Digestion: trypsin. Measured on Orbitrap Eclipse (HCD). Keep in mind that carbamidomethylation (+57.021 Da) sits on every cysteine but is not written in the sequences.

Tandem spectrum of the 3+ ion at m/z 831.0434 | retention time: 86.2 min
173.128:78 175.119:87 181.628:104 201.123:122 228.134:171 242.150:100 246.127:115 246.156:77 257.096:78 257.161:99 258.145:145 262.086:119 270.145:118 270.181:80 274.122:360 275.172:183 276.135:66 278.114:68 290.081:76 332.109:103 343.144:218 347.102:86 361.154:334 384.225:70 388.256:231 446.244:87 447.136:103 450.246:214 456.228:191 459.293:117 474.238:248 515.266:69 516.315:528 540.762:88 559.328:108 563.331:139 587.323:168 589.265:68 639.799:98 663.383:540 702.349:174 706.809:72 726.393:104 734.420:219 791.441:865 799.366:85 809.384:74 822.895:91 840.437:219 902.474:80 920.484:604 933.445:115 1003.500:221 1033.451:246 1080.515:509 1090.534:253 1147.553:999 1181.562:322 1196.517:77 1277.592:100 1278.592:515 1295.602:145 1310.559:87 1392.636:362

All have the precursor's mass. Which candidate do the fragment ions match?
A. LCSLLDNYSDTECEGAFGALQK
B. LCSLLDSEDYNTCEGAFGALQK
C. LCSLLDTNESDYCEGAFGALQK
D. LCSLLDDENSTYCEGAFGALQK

Option B, LCSLLDSEDYNTCEGAFGALQK. Counting the matched b and y ions gives 15 for A, 20 for B, 15 for C and 15 for D.

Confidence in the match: 0.99
Interpreted peaks:
m/z 275.172: y(2) +QK
m/z 388.256: y(3) +L
m/z 459.293: y(4) +A
m/z 516.315: y(5) +G
m/z 663.383: y(6) +F
m/z 734.420: y(7) +A
m/z 791.441: y(8) +G
m/z 920.484: y(9) +E
m/z 1080.515: y(10) +C
m/z 540.762: y(10)²⁺
m/z 1181.562: y(11) +T
m/z 1295.602: y(12) +N
m/z 274.122: b(2) +LC
m/z 361.154: b(3) +S
m/z 474.238: b(4) +L
m/z 587.323: b(5) +L
m/z 702.349: b(6) +D
m/z 1033.451: b(9) +SED
m/z 1196.517: b(10) +Y
m/z 1310.559: b(11) +N
m/z 257.161: y(2)-H2O
m/z 258.145: y(2)-NH3
m/z 902.474: y(9)-H2O
m/z 1277.592: y(12)-H2O
m/z 639.799: y(12)-NH3²⁺
m/z 343.144: b(3)-H2O
m/z 456.228: b(4)-H2O
m/z 246.127: a(2)
m/z 446.244: a(4)
m/z 559.328: a(5)
m/z 173.128: int(SL-CO)
m/z 201.123: int(SL)
m/z 242.150: int(LQ)
m/z 262.086: int(TC)
m/z 276.135: int(GAF)
m/z 278.114: int(YN)
m/z 290.081: int(CE)
m/z 332.109: int(DSE)
m/z 347.102: int(CEG)
m/z 447.136: int(DSED)
Probable co-eluting peptide: GVINMGSYNYLGFAR, charge 2, m/z 831.41; its peaks: y(1) 175.119, y(2) 246.156, b(3) 270.181, b(4) 384.225, y(4) 450.246, b(5) 515.266, y(5) 563.331, y(6) 726.393, y(7) 840.437, y(8) 1003.500, y(9) 1090.534, y(10) 1147.553, y(11) 1278.592, y(12) 1392.636